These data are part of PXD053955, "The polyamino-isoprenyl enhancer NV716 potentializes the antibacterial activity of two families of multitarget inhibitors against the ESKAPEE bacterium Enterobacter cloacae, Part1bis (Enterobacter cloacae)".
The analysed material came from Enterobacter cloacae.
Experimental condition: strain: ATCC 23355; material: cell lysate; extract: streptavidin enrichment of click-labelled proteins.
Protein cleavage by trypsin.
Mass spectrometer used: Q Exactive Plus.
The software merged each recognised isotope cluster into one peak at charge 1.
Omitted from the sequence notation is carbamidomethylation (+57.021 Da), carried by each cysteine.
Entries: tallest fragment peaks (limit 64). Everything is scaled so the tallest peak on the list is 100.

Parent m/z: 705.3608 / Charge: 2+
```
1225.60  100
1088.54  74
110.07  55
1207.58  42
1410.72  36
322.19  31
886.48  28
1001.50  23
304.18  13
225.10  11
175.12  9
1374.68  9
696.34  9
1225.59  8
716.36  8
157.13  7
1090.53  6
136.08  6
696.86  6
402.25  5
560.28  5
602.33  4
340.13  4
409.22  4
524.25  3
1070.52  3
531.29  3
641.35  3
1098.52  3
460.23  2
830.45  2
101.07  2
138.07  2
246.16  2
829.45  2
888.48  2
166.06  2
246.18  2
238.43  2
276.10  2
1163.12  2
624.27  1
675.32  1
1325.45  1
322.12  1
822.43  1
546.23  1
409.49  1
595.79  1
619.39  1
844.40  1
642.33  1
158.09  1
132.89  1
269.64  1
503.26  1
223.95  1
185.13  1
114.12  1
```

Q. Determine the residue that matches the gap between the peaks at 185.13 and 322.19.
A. Delta = 137.06; match: histidine (H) (residue mass 137.06).

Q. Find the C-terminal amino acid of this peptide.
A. Arginine (R)

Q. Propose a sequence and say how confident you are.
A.
1. AIHSDGLNAEQVR (firm)

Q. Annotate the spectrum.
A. 101.07 [imm(Q)], 110.07 [imm(H)], 157.13 [a2], 158.09 [y1-17], 175.12 [y1], 185.13 [b2], 225.10 [int(HS)], 304.18 [b3-18], 322.12 [int(HSD-18)], 322.19 [b3], 340.13 [int(HSD)], 402.25 [y3], 409.22 [b4], 524.25 [b5], 531.29 [y4], 602.33 [y5], 716.36 [y6], 829.45 [y7], 886.48 [y8], 1001.50 [y9], 1070.52 [y10-18], 1088.54 [y10], 1207.58 [y11-18], 1225.60 [y11]

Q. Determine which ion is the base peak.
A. m/z 1225.60 represents y11, namely the last 11 residues (HSDGLNAEQVR), charge 1+.